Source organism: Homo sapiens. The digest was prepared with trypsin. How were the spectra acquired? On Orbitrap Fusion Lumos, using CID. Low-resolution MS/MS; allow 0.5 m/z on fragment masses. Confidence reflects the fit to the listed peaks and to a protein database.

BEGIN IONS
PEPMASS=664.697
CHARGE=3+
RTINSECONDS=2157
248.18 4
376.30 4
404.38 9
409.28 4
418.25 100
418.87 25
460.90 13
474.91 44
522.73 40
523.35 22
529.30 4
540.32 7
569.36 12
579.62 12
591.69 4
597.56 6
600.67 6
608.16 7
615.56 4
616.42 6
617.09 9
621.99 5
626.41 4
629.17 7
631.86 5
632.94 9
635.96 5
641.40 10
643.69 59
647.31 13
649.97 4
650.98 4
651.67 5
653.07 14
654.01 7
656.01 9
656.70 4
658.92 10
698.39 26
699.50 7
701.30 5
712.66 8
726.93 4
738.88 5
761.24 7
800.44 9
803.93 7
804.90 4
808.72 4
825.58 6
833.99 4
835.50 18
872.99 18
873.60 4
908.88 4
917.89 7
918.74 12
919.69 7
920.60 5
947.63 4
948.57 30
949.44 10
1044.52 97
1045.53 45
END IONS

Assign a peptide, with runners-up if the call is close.
[TMT6plex]-LPEEHIPFFLHNNR (99%)

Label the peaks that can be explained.
- b5^2, 418.25
- y8^2, 522.73
- y4, 540.32
- b3, 569.36
- y9^2, 579.62
- precursor-18^3, 658.92
- b4, 698.39
- b4+i, 699.50
- y11^2, 712.66
- b10^2, 726.93
- y6, 800.44
- y13^2, 825.58
- b5, 835.50
- y7, 947.63
- b6, 948.57
- b6+i, 949.44
- y8, 1044.52
- y8+i, 1045.53

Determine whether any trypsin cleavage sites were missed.
None.

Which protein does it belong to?
EGF domain-specific O-linked N-acetylglucosamine transferase (EOGT, Q5NDL2), residues 42 to 55.